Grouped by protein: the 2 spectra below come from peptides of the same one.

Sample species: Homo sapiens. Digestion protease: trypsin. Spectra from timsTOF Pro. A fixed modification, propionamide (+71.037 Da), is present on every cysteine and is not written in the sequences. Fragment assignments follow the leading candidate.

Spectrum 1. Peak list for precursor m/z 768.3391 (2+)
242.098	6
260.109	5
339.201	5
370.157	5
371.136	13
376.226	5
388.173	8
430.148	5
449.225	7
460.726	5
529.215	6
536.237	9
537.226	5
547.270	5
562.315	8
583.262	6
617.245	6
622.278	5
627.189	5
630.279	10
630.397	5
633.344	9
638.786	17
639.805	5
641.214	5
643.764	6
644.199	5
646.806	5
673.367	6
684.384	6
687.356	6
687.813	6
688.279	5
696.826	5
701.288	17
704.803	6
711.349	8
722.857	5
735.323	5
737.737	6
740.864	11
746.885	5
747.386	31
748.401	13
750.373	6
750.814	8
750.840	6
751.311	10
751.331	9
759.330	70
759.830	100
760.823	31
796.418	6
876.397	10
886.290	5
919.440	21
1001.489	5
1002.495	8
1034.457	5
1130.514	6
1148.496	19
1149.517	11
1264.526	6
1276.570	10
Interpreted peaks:
449.225 → y4
562.315 → y5 +L
633.344 → y6 +A
747.386 → y8 +GG
919.440 → y10 +GD
1034.457 → y11 +D
1148.496 → y13 +GG
1276.570 → y14 +Q
638.786 → y14++
260.109 → b2 +QM
617.245 → b6
1130.514 → y13-H2O
630.279 → y14-NH3++
242.098 → b2-H2O
370.157 → b3-H2O
371.136 → b3-NH3
886.290 → b10-NH3
701.288 → b15-NH3++
759.330 → precursor-H2O++
759.830 → precursor-NH3++
Proposed sequence: QMQGGDGDGGALGHHV
Posterior probability: 99%

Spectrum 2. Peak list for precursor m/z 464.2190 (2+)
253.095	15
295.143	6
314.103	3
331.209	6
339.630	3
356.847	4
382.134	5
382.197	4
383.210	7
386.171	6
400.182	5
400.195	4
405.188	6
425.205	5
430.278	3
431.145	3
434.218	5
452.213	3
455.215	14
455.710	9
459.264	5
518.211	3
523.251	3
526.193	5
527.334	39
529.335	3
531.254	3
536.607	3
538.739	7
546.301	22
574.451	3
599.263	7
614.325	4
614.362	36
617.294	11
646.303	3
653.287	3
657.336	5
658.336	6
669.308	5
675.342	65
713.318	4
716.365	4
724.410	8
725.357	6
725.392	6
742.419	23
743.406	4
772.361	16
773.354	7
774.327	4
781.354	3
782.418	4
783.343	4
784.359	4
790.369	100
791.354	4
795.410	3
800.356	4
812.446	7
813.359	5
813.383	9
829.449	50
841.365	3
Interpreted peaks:
459.264 → y4
546.301 → y5 +S
675.342 → y6 +E
790.369 → y7 +D
253.095 → b2 +HD
382.134 → b3 +E
526.193 → b5 +SG
657.336 → y6-H2O
772.361 → y7-H2O
773.354 → y7-NH3
455.215 → precursor-H2O++
455.710 → precursor-NH3++
Proposed sequence: HDESGLNR
Posterior probability: 99%

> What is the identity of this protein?
Septin-2 (SEPTIN2, Q15019).

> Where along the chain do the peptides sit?
HDESGLNR (131-138), QMQGGDGDGGALGHHV (346-361).

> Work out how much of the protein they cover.
7% coverage, from 24 of 361 residues.